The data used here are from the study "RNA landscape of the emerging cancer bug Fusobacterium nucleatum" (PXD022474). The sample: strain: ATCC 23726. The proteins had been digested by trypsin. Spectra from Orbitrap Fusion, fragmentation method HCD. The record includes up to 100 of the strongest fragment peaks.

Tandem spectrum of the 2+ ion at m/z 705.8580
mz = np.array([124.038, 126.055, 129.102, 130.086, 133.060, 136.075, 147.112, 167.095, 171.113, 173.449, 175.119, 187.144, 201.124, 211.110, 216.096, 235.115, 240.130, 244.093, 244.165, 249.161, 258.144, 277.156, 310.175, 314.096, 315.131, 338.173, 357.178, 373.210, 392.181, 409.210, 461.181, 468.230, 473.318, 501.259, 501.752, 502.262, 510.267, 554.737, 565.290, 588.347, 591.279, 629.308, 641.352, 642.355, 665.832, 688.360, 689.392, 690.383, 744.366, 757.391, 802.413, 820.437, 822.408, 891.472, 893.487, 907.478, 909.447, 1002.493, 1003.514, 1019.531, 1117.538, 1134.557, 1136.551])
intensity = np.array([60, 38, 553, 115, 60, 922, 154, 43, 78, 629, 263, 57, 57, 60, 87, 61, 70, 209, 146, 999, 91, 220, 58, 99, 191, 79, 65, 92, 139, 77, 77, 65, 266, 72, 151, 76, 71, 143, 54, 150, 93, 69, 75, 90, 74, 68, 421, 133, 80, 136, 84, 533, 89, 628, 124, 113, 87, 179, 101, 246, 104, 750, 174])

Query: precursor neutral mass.
With 1.00728 as the proton mass, (m/z − 1.00728) × 2 = 1409.701 Da.

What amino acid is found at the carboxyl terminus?
Arginine [R].

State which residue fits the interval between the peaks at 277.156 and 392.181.
Between the peaks lies a gap of 115.025, matching aspartate (D), for which the residue mass is 115.027.

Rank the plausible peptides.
{"YIDQAMTDAVKR": "99%"}

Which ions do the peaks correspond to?
136.075 = imm Y; 171.113 = internal AV; 175.119 = y1; 216.096 = internal DQ-CO; 244.093 = internal DQ; 249.161 = a2; 277.156 = b2; 315.131 = internal DQA; 357.178 = internal IDQ; 392.181 = b3; 473.318 = y4; 501.259 = y9-H2O++; 501.752 = y9-NH3++; 510.267 = y9++; 588.347 = y5; 591.279 = b5; 689.392 = y6; 802.413 = y7-H2O; 820.437 = y7; 891.472 = y8; 1002.493 = y9-NH3; 1019.531 = y9; 1117.538 = y10-NH3; 1134.557 = y10